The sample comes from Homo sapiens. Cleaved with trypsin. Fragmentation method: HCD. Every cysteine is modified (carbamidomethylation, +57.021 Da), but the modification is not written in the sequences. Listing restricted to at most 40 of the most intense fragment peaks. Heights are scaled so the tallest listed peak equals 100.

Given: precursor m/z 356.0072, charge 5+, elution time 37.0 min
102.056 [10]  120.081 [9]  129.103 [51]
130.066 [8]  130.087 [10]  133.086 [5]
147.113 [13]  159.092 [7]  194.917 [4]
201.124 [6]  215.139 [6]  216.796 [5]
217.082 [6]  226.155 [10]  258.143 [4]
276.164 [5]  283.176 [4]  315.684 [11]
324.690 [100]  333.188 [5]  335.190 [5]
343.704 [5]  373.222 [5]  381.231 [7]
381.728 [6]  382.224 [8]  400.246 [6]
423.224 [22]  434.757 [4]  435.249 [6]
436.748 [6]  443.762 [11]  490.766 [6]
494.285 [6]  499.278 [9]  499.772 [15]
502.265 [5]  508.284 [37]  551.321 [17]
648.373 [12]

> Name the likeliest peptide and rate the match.
KKKWDLSELPKFEK (99%)

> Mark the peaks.
y1+ (147.113), y3+ (423.224), y4+ (551.321), y4++ (276.164), y5+ (648.373), y5++ (324.690), y5+++ (216.796), y6++ (381.231), b2++ (129.103), b5++ (343.704), b6++ (400.246), b7++ (443.762), b8++ (508.284), y1-NH3+ (130.087), y2-H2O+ (258.143), y5-H2O++ (315.684), y7-H2O++ (436.748), b5-NH3++ (335.190), b7-H2O++ (434.757), b7-NH3++ (435.249), b8-H2O++ (499.278), b8-NH3++ (499.772), internal-LS (201.124), internal-SE (217.082), internal-PK (226.155), internal-PKF (373.222), internal-PKFE (502.265), immonium E (102.056), immonium F (120.081), immonium W (159.092)

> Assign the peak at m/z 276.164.
The peak at m/z 276.164 belongs to y4++, i.e. the last 4 residues (KFEK), charge 2+.

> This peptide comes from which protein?
Probable ATP-dependent RNA helicase DDX17 (DDX17, Q92841), residues 119 to 132.